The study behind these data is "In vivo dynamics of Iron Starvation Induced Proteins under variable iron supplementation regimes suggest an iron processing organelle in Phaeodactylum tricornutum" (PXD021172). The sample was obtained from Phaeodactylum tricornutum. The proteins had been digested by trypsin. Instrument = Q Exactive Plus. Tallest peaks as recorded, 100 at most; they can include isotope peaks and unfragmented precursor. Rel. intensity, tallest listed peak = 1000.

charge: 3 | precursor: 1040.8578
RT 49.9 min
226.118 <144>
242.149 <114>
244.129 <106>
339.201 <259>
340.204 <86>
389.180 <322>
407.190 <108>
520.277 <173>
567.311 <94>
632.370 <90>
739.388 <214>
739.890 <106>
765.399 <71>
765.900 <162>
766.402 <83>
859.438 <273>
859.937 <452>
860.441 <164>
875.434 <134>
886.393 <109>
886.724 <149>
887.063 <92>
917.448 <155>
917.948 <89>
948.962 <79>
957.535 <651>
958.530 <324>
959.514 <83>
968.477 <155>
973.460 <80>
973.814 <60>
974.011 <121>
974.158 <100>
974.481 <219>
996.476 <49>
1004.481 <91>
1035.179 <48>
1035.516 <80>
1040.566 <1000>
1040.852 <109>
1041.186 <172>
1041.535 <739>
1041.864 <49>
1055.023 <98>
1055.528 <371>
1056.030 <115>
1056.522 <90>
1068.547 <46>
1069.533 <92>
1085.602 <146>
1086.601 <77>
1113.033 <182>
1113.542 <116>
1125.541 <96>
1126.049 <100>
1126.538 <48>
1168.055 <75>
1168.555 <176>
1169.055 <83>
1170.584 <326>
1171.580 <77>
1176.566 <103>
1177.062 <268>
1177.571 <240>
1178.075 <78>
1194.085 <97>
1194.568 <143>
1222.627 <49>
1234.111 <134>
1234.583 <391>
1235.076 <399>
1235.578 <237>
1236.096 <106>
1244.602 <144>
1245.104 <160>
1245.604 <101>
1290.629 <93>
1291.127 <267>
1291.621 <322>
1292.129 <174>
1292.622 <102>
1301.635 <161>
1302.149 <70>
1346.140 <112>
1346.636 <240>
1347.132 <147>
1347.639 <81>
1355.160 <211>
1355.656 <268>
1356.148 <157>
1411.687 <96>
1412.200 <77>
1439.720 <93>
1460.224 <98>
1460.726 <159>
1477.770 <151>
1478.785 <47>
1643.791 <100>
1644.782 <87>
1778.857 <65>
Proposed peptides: {"[+57.0215]-VSYILTHDSIGVGEDGPTHQPVETVSGLR": "35%"}
Matched peaks:
m/z 226.118: b2-H2O
m/z 244.129: b2
m/z 389.180: b3-H2O
m/z 407.190: b3
m/z 520.277: b4
m/z 632.370: y6
m/z 739.388: y14^2+
m/z 739.890: y14^2+ 13C
m/z 957.535: y9
m/z 958.530: y9 13C
m/z 968.477: b8-H2O
m/z 1035.179: precursor-NH3^3+
m/z 1035.516: precursor-NH3^3+ 13C
m/z 1040.852: precursor^3+
m/z 1041.186: precursor^3+ 13C
m/z 1055.528: b9-H2O
m/z 1056.522: b9-H2O 13C
m/z 1085.602: y10
m/z 1086.601: y10 13C
m/z 1125.541: y22^2+
m/z 1126.049: y22^2+ 13C
m/z 1194.085: y23^2+
m/z 1236.096: b23-H2O^2+
m/z 1244.602: y24^2+
m/z 1245.104: y24^2+ 13C
m/z 1245.604: y24^2+ 13C2
m/z 1477.770: y14
m/z 1478.785: y14 13C
m/z 1643.791: b15
m/z 1644.782: b15 13C
m/z 1778.857: y17